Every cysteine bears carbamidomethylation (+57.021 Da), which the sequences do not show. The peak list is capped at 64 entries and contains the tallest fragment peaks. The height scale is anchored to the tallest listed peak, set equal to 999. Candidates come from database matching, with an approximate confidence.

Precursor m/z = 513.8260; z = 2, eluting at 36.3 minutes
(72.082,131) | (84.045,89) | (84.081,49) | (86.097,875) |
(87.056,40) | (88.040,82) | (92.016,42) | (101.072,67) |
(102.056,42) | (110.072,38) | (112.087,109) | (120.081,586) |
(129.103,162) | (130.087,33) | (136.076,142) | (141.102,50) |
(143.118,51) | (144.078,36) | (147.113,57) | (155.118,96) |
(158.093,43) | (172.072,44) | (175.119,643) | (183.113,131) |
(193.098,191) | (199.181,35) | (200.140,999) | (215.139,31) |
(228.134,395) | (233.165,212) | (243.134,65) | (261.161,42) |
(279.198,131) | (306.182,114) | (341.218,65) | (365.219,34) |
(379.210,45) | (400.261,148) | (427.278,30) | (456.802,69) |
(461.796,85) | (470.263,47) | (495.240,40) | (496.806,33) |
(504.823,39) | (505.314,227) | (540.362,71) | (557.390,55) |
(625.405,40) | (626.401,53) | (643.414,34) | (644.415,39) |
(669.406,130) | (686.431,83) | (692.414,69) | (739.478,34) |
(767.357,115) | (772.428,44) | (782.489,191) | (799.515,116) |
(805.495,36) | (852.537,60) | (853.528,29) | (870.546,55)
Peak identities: 175.119 (y1+), 557.390 (y4+), 279.198 (y4++), 686.431 (y5+), 799.515 (y6+), 400.261 (y6++), 228.134 (b2+), 341.218 (b3+), 470.263 (b4+), 852.537 (b7+), 158.093 (y1-NH3+), 427.278 (y3-NH3+), 540.362 (y4-NH3+), 669.406 (y5-NH3+), 782.489 (y6-NH3+), 200.140 (a2+), 504.823 (parent-H2O++), 505.314 (parent-NH3++), 215.139 (int. LE-CO), 243.134 (int. LE), 84.045 (immonium E-H2O), 86.097 (immonium L/I), 87.056 (immonium N), 102.056 (immonium E), 112.087 (immonium R-NH3)
Rank 1: INLEIRIR
Probability: 0.90
Molecular formula: C45H83N15O12
Matched intensity: 59%
Backbone bonds with an ion: 4 of 7
Organism: Sus scrofa
Precursor neutral mass: 1025.637 Da
Residues the ladder does not order: I1-N2, I5-I7

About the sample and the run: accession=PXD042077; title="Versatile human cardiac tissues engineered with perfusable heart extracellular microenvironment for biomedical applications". Sample: Sus scrofa domesticus. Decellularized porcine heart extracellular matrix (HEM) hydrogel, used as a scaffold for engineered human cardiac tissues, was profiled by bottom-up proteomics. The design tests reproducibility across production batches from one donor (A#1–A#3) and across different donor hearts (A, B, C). Porcine hearts decellularized and processed to ECM hydrogel; bottom-up proteomics digestion; LC-MS/MS on Q Exactive HF. Digestion: trypsin. The peptide ions were fragmented by HCD; the mass spectrometer was Q Exactive HF.